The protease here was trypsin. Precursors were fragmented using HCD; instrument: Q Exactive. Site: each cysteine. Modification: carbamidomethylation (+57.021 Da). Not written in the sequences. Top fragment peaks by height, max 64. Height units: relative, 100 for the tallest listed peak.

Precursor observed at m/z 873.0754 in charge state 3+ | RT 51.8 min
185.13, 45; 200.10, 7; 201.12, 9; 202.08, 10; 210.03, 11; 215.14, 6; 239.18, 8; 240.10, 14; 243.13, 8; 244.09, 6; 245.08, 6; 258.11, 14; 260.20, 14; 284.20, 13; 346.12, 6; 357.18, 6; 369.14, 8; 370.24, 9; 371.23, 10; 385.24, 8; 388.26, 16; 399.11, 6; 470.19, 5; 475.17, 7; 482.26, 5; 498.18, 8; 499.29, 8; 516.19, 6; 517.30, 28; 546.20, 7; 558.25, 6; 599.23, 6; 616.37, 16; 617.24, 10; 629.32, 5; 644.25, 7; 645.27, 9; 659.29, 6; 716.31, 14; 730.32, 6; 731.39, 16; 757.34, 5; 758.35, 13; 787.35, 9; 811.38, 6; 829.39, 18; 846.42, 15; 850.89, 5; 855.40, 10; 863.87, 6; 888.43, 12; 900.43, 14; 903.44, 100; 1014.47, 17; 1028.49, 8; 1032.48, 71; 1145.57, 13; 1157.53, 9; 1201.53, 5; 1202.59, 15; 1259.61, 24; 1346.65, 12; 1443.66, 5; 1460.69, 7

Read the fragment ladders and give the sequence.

From precursor m/z 873.0754 and charge 3+, the neutral mass comes to 2616.204 Da.

Take water plus a proton (19.018) as the start and read the y series from the C-terminus:
y2 260.20: +241.18 = tentatively K + L/I, order unknown
y3 388.26: +128.06 = Q
y4 517.30: +129.04 = E
y5 616.37: +99.07 = V
y6 731.39: +115.02 = D
y7 846.42: +115.03 = D
y8 903.44: +57.02 = G
y9 1032.48: +129.04 = E
y10 1145.57: +113.09 = L/I
y11 1202.59: +57.02 = G
y12 1259.61: +57.02 = G
y13 1346.65: +87.04 = S
y14 1460.69: +114.04 = N
The last y ion falls 1156.52 short of MH+, which corresponds to a gap of unknown composition

b ladder from the N-terminus, baseline proton = 1.007:
b2 185.13: +184.12 = tentatively A + L/I, order unknown
b3 284.20: +99.07 = V
b4 385.24: +101.04 = T
b6 629.32: +244.08 = tentatively D + E, or M(+15.99) + P, order unknown
b7 758.35: +129.03 = E
b8 829.39: +71.04 = A
b9 900.43: +71.04 = A
b10 1028.49: +128.06 = Q
b11 1157.53: +129.04 = E

Partial sequence: <184.12>VT<244.08>EAAQENSGGLEGDDVEQ<241.18>. L = Leu or Ile.

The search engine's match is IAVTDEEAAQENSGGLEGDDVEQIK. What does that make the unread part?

The gap of 184.12 is IA, calculated 184.121.
The gap of 244.08 is DE, calculated 244.070.
The gap of 241.18 is IK, calculated 241.179.
Total: 2616.204 Da calculated, 2616.204 Da from the precursor.

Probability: 99%
Fragment annotation:
* 903.44 = y8
* 1032.48 = y9
* 185.13 = b2
* 517.30 = y4
* 1259.61 = y12
* 829.39 = b8
* 1014.47 = y9-H2O
* 731.39 = y6
* 388.26 = y3
* 616.37 = y5
* 846.42 = y7
* 1202.59 = y11
* 900.43 = b9
* 260.20 = y2
* 240.10 = int QE-H2O
* 258.11 = int QE
* 758.35 = b7
* 1145.57 = y10
* 284.20 = b3
* 1346.65 = y13
* 202.08 = int NS
* 371.23 = y3-NH3
* 201.12 = int VT
* 1157.53 = b11
* 370.24 = y3-H2O
* 385.24 = b4
* 243.13 = int LE
* 1028.49 = b10
* 499.29 = y4-H2O
* 200.10 = int AQ
* 475.17 = int TDEE
* 1460.69 = y14
* 811.38 = b8-H2O
* 346.12 = int TDE
* 245.08 = int DE
* 357.18 = int VEQ
* 215.14 = int LE-CO
* 244.09 = int EN
* 482.26 = b5-H2O
* 629.32 = b6
* 1443.66 = y14-NH3